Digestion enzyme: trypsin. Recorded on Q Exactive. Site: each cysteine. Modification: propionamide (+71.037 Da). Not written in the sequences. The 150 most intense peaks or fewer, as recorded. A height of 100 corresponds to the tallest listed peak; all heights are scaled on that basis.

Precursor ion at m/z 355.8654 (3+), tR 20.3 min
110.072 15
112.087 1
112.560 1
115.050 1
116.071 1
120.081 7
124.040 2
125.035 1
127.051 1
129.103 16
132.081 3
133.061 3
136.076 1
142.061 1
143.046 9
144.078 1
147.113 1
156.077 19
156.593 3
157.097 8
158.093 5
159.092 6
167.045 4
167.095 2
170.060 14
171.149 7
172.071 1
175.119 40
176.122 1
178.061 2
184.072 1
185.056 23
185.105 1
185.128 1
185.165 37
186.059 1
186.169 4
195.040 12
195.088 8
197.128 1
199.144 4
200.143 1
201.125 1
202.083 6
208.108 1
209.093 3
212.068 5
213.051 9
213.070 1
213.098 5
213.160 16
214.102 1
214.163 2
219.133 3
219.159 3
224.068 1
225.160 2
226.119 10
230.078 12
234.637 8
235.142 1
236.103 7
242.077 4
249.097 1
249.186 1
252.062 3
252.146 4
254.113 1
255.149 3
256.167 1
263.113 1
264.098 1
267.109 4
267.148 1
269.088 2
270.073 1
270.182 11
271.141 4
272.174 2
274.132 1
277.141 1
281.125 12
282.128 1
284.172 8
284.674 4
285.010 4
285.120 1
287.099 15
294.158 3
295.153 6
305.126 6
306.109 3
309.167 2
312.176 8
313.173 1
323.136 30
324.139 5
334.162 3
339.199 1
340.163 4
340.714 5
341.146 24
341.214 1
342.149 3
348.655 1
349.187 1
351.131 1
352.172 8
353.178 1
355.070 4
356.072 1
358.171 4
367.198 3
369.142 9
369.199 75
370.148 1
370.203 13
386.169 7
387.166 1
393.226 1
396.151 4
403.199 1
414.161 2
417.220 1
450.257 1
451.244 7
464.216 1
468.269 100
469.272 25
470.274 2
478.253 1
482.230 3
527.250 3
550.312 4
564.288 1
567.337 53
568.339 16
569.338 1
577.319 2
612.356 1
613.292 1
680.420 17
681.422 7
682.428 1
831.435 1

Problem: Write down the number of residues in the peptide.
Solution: 10 amino acid residues.

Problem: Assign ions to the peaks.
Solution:
y1: 175.119
y2: 312.176
y2^2: 156.593
y3: 369.199
y3^2: 185.105
y4: 468.269
y4^2: 234.637
y5: 567.337
y5^2: 284.172
y6: 680.420
y6^2: 340.714
b2: 230.078
b3: 287.099
b4: 386.169
y1-17: 158.093
y2-17: 295.153
y3-17: 352.172
y4-18: 450.257
y4-17: 451.244
y5-17: 550.312
b2-18: 212.068
b2-17: 213.051
b3-18: 269.088
b3-17: 270.073
b4-17: 369.142
b5-17: 482.230
a2: 202.083
a4: 358.171
GV-28 internal: 129.103
NG-28 internal: 144.078
GV internal: 157.097
GH-28 internal: 167.095
VV-28 internal: 171.149
NG internal: 172.071
VI-28 internal: 185.165
GH internal: 195.088
VV internal: 199.144
VI internal: 213.160
VVG internal: 256.167
GVI internal: 270.182
NGV internal: 271.141
VGH internal: 294.158
VVGH internal: 393.226
imm H: 110.072
imm R-17: 112.087
y1 13C: 176.122
VI-28 internal 13C: 186.169
b2-18 13C: 213.070
VI internal 13C: 214.163
y5^2 13C: 284.674
y6^2 13C: 341.214
y3-17 13C: 353.178
b4-17 13C: 370.148
y3 13C: 370.203
y4 13C: 469.272
y4 13C2: 470.274
y5 13C: 568.339
y5 13C2: 569.338
y6 13C: 681.422
y6 13C2: 682.428

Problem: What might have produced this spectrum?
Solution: DNGVIVVGHR (confident, 99%)